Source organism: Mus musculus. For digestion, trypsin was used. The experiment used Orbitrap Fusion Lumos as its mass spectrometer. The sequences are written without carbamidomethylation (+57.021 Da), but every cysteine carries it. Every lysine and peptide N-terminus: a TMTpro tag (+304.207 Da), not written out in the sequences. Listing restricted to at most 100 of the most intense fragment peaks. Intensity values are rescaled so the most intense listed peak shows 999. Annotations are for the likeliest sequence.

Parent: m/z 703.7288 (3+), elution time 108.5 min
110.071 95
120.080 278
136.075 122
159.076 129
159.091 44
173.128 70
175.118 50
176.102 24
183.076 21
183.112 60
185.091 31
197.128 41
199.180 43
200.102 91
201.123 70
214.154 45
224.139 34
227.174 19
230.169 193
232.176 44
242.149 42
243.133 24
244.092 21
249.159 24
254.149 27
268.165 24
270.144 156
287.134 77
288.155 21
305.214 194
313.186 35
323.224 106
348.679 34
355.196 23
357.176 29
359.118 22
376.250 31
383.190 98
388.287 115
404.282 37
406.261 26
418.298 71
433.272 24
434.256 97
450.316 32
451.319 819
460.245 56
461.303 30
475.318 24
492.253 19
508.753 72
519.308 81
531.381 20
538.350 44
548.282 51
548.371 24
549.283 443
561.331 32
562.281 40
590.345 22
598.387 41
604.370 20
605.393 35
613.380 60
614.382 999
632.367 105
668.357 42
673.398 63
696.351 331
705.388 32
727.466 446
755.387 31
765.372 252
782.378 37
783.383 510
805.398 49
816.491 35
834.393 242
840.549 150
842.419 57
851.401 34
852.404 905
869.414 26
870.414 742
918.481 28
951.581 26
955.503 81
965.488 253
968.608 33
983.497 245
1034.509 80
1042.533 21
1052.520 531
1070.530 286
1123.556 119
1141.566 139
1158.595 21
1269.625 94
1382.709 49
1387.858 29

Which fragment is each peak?
451.319 -> y1 +K; 614.382 -> y2 +Y; 727.466 -> y3 +L; 840.549 -> y4 +L; 968.608 -> y5 +Q; 434.256 -> b1 +E; 549.283 -> b2 +D; 696.351 -> b3 +F; 783.383 -> b4 +S; 870.414 -> b5 +S; 983.497 -> b6 +L; 1070.530 -> b7 +S; 1141.566 -> b8 +A; 1269.625 -> b9 +Q; 1382.709 -> b10 +L; 951.581 -> y5-NH3; 765.372 -> b4-H2O; 852.404 -> b5-H2O; 965.488 -> b6-H2O; 1052.520 -> b7-H2O; 1123.556 -> b8-H2O; 406.261 -> a1; 668.357 -> a3; 755.387 -> a4; 842.419 -> a5; 955.503 -> a6; 1042.533 -> a7; 159.076 -> int SA; 173.128 -> int SL-CO; 183.112 -> int SL-H2O; 199.180 -> int LL-CO; 200.102 -> int AQ; 201.123 -> int SL; 214.154 -> int QL-CO; 227.174 -> int LL; 242.149 -> int QL; 270.144 -> int SSL-H2O; 287.134 -> int SAQ; 288.155 -> int SSL; 313.186 -> int AQL; 120.080 -> imm F; 136.075 -> imm Y; 305.214 -> tag ion

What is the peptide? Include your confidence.
- EDFSSLSAQLLYK: almost certain

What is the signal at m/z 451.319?
Ion y1 is the peak at m/z 451.319: the last residue (K), charge 1+.